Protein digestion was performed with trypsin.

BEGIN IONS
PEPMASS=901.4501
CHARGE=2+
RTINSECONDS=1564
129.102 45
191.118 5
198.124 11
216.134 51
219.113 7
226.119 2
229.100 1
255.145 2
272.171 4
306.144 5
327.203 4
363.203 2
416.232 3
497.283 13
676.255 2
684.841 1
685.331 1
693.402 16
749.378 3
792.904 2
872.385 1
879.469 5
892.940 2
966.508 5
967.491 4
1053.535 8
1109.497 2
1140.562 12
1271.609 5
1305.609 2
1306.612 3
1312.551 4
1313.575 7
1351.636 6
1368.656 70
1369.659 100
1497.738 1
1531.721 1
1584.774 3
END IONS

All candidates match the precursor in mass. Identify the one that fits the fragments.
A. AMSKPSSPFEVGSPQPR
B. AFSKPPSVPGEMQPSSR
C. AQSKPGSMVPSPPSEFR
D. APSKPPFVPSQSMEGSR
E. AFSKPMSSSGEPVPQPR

AFSKPMSSSGEPVPQPR, listed as E. Matched b and y ions: 3 for A, 5 for B, 0 for C, 0 for D and 14 for E.

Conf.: 0.99
Peak assignments: 191.12 = a2, 198.12 = internal-PQ-CO, 216.13 = internal-SK, 219.11 = b2, 226.12 = internal-PQ, 229.10 = internal-PM, 255.15 = y2-NH3, 272.17 = y2, 306.14 = b3, 363.20 = internal-FSK, 416.23 = b4-H2O, 497.28 = y4, 684.84 = y13++, 693.40 = y6, 879.47 = y8, 892.94 = precursor-NH3++, 966.51 = y9, 1053.54 = y10, 1109.50 = b11, 1140.56 = y11, 1271.61 = y12, 1305.61 = b13, 1306.61 = b13 M+1, 1351.64 = y13-NH3, 1368.66 = y13, 1369.66 = y13 M+1